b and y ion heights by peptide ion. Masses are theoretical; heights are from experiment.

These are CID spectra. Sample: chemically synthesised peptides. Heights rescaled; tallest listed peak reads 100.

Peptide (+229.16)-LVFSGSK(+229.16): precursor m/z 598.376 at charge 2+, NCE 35
343.254  68 b1+
376.276  12 y1+
377.718  2 y5++
442.323  59 b2+
463.308  10 y2+
520.329  32 y3+
607.361  37 y4+
676.423  17 b4+
733.445  5 b5+
754.430  100 y5+
820.477  6 b6+
853.498  75 y6+

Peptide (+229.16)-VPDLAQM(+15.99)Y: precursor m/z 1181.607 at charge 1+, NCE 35
329.117  2 y2+
457.175  1 y3+
528.212  1 y4+
541.318  41 b3+
641.296  2 y5+
654.402  17 b4+
725.440  25 b5+
853.498  100 b6+
1000.534  20 b7+

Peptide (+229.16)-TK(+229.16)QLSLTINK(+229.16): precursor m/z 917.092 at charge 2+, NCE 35
331.218  10 b1+
376.276  74 y1+
490.319  100 y2+
509.329  7 y7++
565.371  7 b6++
573.358  7 y8++
603.403  74 y3+
615.895  31 b7++
672.437  12 b8++
688.476  60 b2+
704.450  93 y4+
729.458  43 b9++
751.987  79 y9++
816.534  83 b3+
817.534  95 y5+
904.567  57 y6+
929.618  69 b4+
1016.650  38 b5+
1017.651  52 y7+
1129.734  74 b6+
1145.709  45 y8+
1230.782  62 b7+
1343.866  79 b8+
1457.909  86 b9+
1502.967  21 y9+

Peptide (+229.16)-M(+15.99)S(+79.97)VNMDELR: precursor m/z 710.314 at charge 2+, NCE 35
288.203  68 y2+
332.160  1 y5++
377.206  19 b1+
417.246  100 y3+
522.215  5 y8++
532.273  20 y4+
544.204  20 b2+
643.272  24 b3+
663.313  28 y5+
757.315  16 b4+
777.356  74 y6+
876.424  88 y7+
888.356  20 b5+
1003.383  75 b6+
1043.423  12 y8+
1132.425  46 b7+
1245.509  21 b8+

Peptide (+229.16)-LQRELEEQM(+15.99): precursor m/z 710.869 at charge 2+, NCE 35
499.795  25 b6++
564.317  50 b7++
628.346  100 b8++
998.583  12 b6+
1127.626  12 b7+

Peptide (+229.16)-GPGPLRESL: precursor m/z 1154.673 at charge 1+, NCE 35
441.266  14 b3+
504.278  14 y4+
538.319  6 b4+
651.403  28 b5+
714.414  14 y6+
771.436  6 y7+
807.504  47 b6+
868.489  47 y8+
936.546  67 b7+
1023.578  100 b8+

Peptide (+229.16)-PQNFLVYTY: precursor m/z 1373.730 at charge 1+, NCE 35
455.282  3 b2+
569.324  12 b3+
716.393  34 b4+
829.477  65 b5+
928.545  100 b6+
1047.515  1 y8+
1091.609  68 b7+
1192.656  46 b8+

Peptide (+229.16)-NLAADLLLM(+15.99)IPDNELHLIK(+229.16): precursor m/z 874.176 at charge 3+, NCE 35
344.213  2 b1+
370.255  3 y4++
376.276  18 y1+
426.797  2 y5++
457.297  5 b2+
489.360  20 y2+
491.318  2 y6++
528.334  7 b3+
548.340  9 y7++
599.371  4 b4+
602.444  20 y3+
605.853  1 y8++
654.380  34 y9++
710.922  7 y10++
714.398  32 b5+
739.503  21 y4+
784.439  4 y11++
827.482  29 b6+
840.981  5 y12++
852.587  100 y5+
897.523  3 y13++
940.567  29 b7+
954.065  6 y14++
981.629  3 y6+
1010.043  16 b16++
1011.579  5 y15++
1047.098  2 y16++
1053.651  16 b8+
1066.585  16 b17++
1082.616  3 y17++
1095.672  4 y7+
1123.127  14 b18++
1139.158  3 y18++
1200.686  14 b9+
1210.699  3 y8+
1307.752  48 y9+
1313.770  14 b10+
1420.836  4 y10+
1525.850  2 b12+
1567.872  2 y11+
1882.019  2 b15+

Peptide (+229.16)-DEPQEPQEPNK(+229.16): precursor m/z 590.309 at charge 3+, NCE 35
294.189  31 y3++
345.197  1 b1+
358.711  4 y4++
376.276  27 y1+
471.266  74 y6++
474.240  8 b2+
490.319  9 y2+
535.788  9 y7++
571.292  4 b3+
648.343  2 y9++
699.351  14 b4+
716.414  8 y4+
828.394  100 b5+
941.525  4 y6+
1053.505  5 b7+
1182.548  10 b8+

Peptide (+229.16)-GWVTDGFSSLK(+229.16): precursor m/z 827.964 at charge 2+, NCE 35
287.192  7 b1+
376.276  22 y1+
473.271  22 b2+
489.360  8 y2+
542.298  2 y8++
572.339  17 b3+
576.392  9 y3+
591.832  1 y9++
663.424  27 y4+
673.387  11 b4+
684.872  1 y10++
788.414  100 b5+
810.492  14 y5+
845.435  5 b6+
867.514  95 y6+
982.541  11 y7+
992.504  12 b7+
1079.536  6 b8+
1083.588  30 y8+
1166.568  4 b9+
1182.657  16 y9+
1279.652  6 b10+
1368.736  3 y10+

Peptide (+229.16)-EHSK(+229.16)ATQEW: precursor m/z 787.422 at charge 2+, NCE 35
359.213  14 b1+
462.198  1 y3+
470.784  10 b4++
496.272  7 b2+
506.303  11 b5++
539.790  1 y7++
556.827  8 b6++
563.246  3 y4+
583.304  6 b3+
608.320  9 y8++
620.856  40 b7++
685.377  100 b8++
940.562  4 b4+
991.541  5 y6+
1011.599  5 b5+
1078.573  10 y7+
1112.646  2 b6+
1215.632  17 y8+
1240.705  1 b7+

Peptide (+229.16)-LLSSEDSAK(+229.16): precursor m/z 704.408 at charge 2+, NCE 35
343.254  34 b1+
376.276  20 y1+
433.227  2 y6++
447.313  7 y2+
456.338  30 b2+
533.285  4 y8++
534.345  100 y3+
543.370  18 b3+
630.402  8 b4+
649.372  20 y4+
759.445  18 b5+
778.414  10 y5+
865.446  25 y6+
874.472  95 b6+
952.478  51 y7+
961.504  10 b7+
1032.541  11 b8+
1065.562  43 y8+